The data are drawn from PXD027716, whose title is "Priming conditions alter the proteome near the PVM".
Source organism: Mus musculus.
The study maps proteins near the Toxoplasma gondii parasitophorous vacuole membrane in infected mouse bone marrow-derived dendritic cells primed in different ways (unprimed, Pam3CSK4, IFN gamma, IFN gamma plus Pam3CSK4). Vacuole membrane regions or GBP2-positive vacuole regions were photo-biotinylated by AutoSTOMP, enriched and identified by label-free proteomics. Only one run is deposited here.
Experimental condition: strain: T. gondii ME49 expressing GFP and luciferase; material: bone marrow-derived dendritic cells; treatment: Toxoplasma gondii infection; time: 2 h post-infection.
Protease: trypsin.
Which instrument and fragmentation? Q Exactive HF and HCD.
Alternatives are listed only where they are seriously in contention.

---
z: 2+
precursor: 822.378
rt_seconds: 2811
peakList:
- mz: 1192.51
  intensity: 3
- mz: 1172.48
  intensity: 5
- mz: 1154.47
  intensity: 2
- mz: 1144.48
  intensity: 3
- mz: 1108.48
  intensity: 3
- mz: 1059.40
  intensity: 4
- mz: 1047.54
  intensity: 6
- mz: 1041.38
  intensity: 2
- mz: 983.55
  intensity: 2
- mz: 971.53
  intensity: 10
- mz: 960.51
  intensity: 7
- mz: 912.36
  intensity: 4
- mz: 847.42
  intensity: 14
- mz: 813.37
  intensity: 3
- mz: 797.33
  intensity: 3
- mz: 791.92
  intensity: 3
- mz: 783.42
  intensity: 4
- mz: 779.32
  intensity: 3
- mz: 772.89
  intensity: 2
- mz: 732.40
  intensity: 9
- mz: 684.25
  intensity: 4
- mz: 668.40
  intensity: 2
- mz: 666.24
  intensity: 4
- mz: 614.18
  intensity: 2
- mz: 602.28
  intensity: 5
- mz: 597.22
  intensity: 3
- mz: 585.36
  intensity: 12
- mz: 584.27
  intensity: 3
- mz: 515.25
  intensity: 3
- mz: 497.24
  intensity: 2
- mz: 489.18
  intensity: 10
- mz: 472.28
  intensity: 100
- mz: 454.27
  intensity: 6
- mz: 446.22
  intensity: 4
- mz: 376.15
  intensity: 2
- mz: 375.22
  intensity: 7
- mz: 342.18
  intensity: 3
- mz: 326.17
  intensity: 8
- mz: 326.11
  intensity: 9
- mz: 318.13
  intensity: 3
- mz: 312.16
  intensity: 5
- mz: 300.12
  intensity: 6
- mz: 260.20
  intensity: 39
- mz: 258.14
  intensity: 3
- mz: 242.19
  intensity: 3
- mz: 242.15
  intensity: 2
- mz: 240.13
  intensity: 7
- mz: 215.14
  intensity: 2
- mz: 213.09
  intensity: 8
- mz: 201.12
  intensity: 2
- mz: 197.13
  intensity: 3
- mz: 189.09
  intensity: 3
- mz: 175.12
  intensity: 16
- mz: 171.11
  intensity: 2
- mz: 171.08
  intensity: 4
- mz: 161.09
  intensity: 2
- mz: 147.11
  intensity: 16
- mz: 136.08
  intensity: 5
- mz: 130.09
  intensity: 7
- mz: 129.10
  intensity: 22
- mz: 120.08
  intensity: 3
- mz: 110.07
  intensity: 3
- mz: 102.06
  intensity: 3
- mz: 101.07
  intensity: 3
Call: TSEKC[Trioxidation]SLDM[Oxidation]IPDLK
Reliability: 90%
Modifications: trioxidation on C5 and oxidation on M9 | Formula: C66H114N16O28S2 | Monoisotopic mass: 1642.7430 Da | Matched intensity: 78% | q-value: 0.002 | Protein: Myoferlin (Myof, Q69ZN7) | Observed mass: 1642.741 Da
Ion assignments: 102.06: imm(E), 129.10: y1-H2O, 130.09: y1-NH3, 147.11: y1, 161.09: a2, 171.08: b2-H2O, 189.09: b2, 201.12: internal SL, 213.09: internal PD, 240.13: internal EK-H2O, 242.19: y2-H2O, 258.14: internal EK, 260.20: y2, 300.12: b3-H2O, 318.13: b3, 326.17: internal IPD, 375.22: y3, 376.15: internal LDM[Oxidation], 446.22: b4, 454.27: y4-H2O, 472.28: y4, 585.36: y5, 597.22: b5, 666.24: b6-H2O, 668.40: y6-CH4SO, 684.25: b6, 732.40: y6, 779.32: b7-H2O, 783.42: y7-CH4SO, 797.33: b7, 813.37: precursor-H2O++, 847.42: y7, 912.36: b8, 960.51: y8, 983.55: y9-CH4SO, 1041.38: b9-H2O, 1047.54: y9, 1059.40: b9, 1108.48: b10-CH4SO, 1144.48: a10, 1154.47: b10-H2O, 1172.48: b10